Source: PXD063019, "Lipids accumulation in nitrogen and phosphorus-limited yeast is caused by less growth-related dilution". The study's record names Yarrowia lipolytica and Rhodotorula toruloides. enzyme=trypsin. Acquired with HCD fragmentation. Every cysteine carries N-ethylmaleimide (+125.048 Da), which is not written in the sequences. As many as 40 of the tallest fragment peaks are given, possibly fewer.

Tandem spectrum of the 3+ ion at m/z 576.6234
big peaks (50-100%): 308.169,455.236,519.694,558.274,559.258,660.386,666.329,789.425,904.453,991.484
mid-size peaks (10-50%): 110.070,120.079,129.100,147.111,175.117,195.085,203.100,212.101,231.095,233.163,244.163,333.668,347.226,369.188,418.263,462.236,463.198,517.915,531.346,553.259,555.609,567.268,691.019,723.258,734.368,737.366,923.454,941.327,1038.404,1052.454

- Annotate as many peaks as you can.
  147.111 (y(1)), 347.226 (y(3)), 418.263 (y(4)), 531.346 (y(5)), 660.386 (y(6)), 789.425 (y(7)), 904.453 (y(8)), 991.484 (y(9)), 195.085 (b(2)), 308.169 (b(3)), 455.236 (b(4)), 666.329 (b(6)), 333.668 (b(6)++), 737.366 (b(7)), 369.188 (b(7)++), 129.100 (y(1)-H2O), 212.101 (PN internal), 110.070 (imm(H)), 120.079 (imm(F))

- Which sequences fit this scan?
  #1 GHLFPNASDEELASLK (0.99)

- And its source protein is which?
  Sugar phosphate phosphatase (RHTO0S_19e01222g, A0A061BH11, Rhodotorula toruloides), residues 355 to 370 (shared; other genes: 2).

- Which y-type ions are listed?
  y1, y3, y4, y5, y6, y7, y8 and y9.

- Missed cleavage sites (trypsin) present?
  No missed sites.

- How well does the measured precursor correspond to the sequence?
  theoretical_mz=576.6248; error=-2.5 ppm.